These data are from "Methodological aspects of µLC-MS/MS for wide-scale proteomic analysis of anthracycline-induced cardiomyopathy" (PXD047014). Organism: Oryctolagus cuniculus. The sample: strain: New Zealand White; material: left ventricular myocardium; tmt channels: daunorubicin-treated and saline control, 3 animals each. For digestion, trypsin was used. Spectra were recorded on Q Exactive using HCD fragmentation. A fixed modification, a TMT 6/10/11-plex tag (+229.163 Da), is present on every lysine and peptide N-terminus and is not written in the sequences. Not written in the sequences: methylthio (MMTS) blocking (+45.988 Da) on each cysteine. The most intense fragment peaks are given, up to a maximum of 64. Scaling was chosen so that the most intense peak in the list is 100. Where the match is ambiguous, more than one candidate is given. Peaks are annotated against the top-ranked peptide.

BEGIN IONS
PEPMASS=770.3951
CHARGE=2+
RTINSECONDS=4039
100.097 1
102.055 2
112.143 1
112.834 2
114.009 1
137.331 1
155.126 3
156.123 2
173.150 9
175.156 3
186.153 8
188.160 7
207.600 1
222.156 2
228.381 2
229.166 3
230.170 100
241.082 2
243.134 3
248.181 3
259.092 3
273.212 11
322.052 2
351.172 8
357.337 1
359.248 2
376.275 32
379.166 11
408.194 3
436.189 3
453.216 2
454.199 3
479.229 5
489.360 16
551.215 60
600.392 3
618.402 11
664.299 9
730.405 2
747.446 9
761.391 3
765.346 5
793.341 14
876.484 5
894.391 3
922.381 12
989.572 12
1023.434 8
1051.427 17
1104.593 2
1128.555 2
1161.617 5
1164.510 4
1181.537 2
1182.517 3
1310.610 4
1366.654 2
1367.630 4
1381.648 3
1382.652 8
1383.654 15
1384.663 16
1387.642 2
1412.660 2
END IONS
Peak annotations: Imm-E at 102.055, tag ion at 230.170, int. EE-H2O at 241.082, int. LE at 243.134, int. EE at 259.092, a1 at 351.172, y1-NH3 at 359.248, y1 at 376.275, b1 at 379.166, a2 at 408.194, b2 at 436.189, y2 at 489.360, b3 at 551.215, y3-H2O at 600.392, y3 at 618.402, b4 at 664.299, y4 at 747.446, p-H2O++ at 761.391, a5 at 765.346, b5 at 793.341, y5 at 876.484, a6 at 894.391, b6 at 922.381, y6 at 989.572, a7 at 1023.434, b7 at 1051.427, y7 at 1104.593, y8 at 1161.617, b8 at 1164.510
Possible identities: {"CGDLEEELK": "99%"}
Modifications: only the fixed ones
Precursor mass error: +2.0 ppm
Bond coverage: 8 of 8
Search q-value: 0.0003
Precursor neutral mass: 1538.776 Da
Residues the ladder does not order: none